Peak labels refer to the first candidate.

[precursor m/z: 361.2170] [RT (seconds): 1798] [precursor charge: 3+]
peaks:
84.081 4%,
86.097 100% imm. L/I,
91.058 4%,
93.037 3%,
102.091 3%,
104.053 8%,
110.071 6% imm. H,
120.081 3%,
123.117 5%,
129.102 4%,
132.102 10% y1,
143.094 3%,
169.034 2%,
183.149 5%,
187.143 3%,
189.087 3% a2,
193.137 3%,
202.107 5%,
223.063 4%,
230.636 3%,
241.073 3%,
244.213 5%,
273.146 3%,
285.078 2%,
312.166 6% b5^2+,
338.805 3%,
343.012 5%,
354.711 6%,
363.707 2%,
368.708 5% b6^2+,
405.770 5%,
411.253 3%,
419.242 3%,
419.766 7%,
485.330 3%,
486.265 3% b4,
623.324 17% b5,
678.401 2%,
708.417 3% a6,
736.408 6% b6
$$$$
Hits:
* SEIRHLLTL, probability 0.95
Modifications: none
Theoretical neutral mass: 1080.6291 Da
Bond coverage: 4 of 8
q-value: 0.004
Protein match: Something about silencing protein 10 (UTP3, Q9NQZ2)
Location: 320-328
Protein's organism: Homo sapiens
Precursor neutral mass: 1080.629 Da
Residues the ladder does not order: S1-R4, L7-T8

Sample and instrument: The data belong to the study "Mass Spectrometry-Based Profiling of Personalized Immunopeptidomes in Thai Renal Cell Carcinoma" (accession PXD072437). This one is from Homo sapiens. The peptides were measured without protease digestion. The peptides were measured on Q Exactive HF.